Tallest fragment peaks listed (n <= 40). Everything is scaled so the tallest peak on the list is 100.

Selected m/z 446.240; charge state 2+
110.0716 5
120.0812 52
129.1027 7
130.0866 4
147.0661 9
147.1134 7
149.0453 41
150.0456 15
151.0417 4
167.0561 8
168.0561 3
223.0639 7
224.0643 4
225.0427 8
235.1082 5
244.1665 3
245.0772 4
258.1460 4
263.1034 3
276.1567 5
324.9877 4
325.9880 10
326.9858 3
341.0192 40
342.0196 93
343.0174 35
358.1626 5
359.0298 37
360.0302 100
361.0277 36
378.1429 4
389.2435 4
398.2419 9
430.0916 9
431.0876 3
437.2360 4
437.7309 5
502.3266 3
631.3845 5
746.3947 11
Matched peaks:
147.1134 → y(1) +K
244.1665 → y(2) +P
398.2419 → y(4) +PG
129.1027 → y(1)-H2O
130.0866 → y(1)-NH3
746.3947 → y(7)-NH3
378.1429 → b(3)-NH3
437.2360 → precursor-H2O++
437.7309 → precursor-NH3++
110.0716 → Imm-H
Best candidate: QEHVPGPK
Certainty: less likely, 35%
Neutral mass: 890.465 Da

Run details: In terms of species, the sample is from Saccharomyces cerevisiae. Percoll-gradient purified mitochondria from YPGlyA-grown cells, guanidine lysis, acetone precipitation, tryptic digestion; Evosep One with Orbitrap Exploris 480, DDA positive mode; searches include phosphoadenosine (HKSTY) and phosphorylation variable modifications. Sample details: material: mitochondria; genotype: wild type; method: Orbitrap Exploris 480, DDA positive mode. The protease here was trypsin. The fragments were produced by HCD.